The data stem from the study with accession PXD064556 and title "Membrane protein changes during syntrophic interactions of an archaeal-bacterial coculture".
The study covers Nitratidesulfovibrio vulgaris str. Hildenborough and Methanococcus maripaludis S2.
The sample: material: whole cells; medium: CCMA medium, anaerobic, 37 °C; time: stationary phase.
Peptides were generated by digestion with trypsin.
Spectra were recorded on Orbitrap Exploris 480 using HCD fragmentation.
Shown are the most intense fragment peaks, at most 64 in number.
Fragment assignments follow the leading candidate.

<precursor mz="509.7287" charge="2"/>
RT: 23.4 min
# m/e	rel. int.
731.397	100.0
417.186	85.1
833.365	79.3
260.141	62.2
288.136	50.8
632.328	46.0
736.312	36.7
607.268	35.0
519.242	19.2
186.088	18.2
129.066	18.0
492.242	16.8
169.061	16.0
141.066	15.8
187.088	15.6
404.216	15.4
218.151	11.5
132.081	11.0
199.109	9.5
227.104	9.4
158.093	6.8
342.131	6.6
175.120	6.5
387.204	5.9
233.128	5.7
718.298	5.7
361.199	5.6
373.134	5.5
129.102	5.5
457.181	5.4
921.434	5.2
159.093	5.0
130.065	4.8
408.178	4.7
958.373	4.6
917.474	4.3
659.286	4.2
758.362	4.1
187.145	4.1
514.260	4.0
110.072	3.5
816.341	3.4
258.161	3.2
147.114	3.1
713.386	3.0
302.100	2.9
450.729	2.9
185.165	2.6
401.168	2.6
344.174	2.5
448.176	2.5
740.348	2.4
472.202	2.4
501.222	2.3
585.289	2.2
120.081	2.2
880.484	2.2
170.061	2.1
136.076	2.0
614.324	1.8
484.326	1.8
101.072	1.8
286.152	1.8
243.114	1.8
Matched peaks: 175.12 [y1], 361.20 [y2], 492.24 [y3], 607.27 [y4], 736.31 [y5], 833.37 [y6], 417.19 [y6²⁺], 186.09 [b2], 344.17 [y2-NH3], 718.30 [y5-H2O], 816.34 [y6-NH3], 408.18 [y6-H2O²⁺], 169.06 [b2-NH3], 158.09 [a2], 342.13 [int PED], 159.09 [imm W]
Best match: ANPEDMWR, high, 99%
PTMs: none
Calculated monoisotopic mass: 1017.4338 Da
Error: +8.9 ppm
Matched intensity: 40%
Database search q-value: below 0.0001
Order not fixed by the main ion series: A1-N2